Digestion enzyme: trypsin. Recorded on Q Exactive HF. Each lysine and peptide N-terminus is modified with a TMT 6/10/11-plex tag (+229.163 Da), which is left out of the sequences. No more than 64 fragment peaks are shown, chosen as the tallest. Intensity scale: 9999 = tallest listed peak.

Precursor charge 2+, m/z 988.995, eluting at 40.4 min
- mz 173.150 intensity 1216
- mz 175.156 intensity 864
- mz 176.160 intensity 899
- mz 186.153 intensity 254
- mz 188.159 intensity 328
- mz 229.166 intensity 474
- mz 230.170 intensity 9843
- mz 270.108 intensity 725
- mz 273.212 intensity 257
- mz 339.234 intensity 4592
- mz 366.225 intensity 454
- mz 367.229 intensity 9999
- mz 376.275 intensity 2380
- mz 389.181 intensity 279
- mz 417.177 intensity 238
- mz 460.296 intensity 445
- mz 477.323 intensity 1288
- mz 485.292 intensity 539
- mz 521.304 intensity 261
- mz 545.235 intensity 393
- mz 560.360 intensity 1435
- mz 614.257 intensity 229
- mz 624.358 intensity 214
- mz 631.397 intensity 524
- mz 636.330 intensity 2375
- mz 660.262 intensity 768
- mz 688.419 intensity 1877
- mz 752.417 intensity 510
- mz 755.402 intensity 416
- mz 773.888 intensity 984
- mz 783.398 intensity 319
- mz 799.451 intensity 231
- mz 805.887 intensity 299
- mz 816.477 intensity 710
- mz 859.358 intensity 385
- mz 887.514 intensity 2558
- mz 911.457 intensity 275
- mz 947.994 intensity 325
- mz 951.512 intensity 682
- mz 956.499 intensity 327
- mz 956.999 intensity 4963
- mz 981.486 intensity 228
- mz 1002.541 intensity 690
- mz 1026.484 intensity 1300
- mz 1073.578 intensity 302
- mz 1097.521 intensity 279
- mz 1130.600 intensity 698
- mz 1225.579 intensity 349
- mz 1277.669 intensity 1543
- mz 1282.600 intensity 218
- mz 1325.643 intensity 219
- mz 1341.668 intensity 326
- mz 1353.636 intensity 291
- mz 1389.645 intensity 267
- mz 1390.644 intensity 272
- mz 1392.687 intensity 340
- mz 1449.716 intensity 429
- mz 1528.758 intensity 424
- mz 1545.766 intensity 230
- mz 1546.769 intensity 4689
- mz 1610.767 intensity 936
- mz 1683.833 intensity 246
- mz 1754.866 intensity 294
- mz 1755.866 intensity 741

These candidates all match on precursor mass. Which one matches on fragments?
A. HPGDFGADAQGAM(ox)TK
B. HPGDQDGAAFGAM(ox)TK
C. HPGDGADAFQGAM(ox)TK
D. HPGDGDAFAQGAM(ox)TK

HPGDFGADAQGAM(ox)TK, labeled A.

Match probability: 99%
Ion assignments:
| m/z | ion |
|---|---|
| 230.170 | intact tag |
| 270.108 | int PGD |
| 339.234 | a1 |
| 367.229 | b1 |
| 376.275 | y1 |
| 417.177 | int PGDF |
| 460.296 | y2-17 |
| 477.323 | y2 |
| 521.304 | b3 |
| 545.235 | int PGDFGA |
| 560.360 | y3-64 |
| 624.358 | y3 |
| 631.397 | y4-64 |
| 636.330 | b4 |
| 688.419 | y5-64 |
| 752.417 | y5 |
| 755.402 | a5 |
| 773.888 | y14-64^2 |
| 783.398 | b5 |
| 805.887 | y14^2 |
| 816.477 | y6-64 |
| 887.514 | y7-64 |
| 911.457 | b7 |
| 951.512 | y7 |
| 956.999 | precursor-64^2 |
| 1002.541 | y8-64 |
| 1026.484 | b8 |
| 1073.578 | y9-64 |
| 1097.521 | b9 |
| 1130.600 | y10-64 |
| 1225.579 | b10 |
| 1277.669 | y11-64 |
| 1282.600 | b11 |
| 1325.643 | a12 |
| 1341.668 | y11 |
| 1353.636 | b12 |
| 1392.687 | y12-64 |
| 1449.716 | y13-64 |
| 1546.769 | y14-64 |
| 1610.767 | y14 |